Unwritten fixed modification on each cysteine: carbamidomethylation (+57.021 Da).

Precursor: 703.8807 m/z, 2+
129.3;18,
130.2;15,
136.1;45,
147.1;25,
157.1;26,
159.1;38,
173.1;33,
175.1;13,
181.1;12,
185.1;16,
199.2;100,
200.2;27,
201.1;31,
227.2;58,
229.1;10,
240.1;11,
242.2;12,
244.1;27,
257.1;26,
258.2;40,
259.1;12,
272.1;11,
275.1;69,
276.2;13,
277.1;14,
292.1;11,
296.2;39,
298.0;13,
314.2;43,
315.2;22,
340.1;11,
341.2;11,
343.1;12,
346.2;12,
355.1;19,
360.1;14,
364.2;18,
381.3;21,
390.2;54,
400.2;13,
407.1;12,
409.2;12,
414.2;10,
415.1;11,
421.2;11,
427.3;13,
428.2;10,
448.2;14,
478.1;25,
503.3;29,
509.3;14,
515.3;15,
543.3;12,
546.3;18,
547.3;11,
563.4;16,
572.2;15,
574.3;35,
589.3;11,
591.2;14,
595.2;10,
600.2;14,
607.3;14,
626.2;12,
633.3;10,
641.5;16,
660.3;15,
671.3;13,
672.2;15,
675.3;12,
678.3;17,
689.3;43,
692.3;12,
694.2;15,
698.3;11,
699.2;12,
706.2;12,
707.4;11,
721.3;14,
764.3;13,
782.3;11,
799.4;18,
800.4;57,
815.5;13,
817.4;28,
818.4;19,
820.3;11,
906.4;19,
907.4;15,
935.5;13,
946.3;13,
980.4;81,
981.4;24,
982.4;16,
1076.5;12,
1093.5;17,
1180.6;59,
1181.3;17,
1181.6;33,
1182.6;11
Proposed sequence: LLSLYQDAIDQK, 99%
Mods: none
Formula: C63H103N15O21
Calculated mass: 1405.7453 Da
Explained intensity: 46%
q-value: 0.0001
Protein match: S-adenosylmethionine:tRNA ribosyltransferase-isomerase (queA, Q118B2)
Residues: 339-350
Order taken from the database: none
Matched peaks: a2 = 199.2, y8 = 980.4, y2 = 275.1, y10 = 1180.6, b2 = 227.2, y7-NH3 = 800.4, y3 = 390.2, imm. Y = 136.1, b3 = 314.2, y6 = 689.3, y2-NH3 = 258.2, b3-H2O = 296.2, y5 = 574.3, y4 = 503.3, y7 = 817.4, y2-H2O = 257.1, y1 = 147.1, y8 iso1 = 981.4, y7 iso1 = 818.4, y7-H2O = 799.4, y9 = 1093.5, y6-H2O = 671.3, b4 = 427.3, b7-H2O = 815.5, y9-NH3 = 1076.5, b4-H2O or y7++ = 409.2

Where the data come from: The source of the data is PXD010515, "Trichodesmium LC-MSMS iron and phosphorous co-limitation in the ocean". organism=Trichodesmium erythraeum IMS101. Cleaved with trypsin. The measurements were made on Orbitrap Fusion. MS2 resolution: low (0.5 m/z tolerance).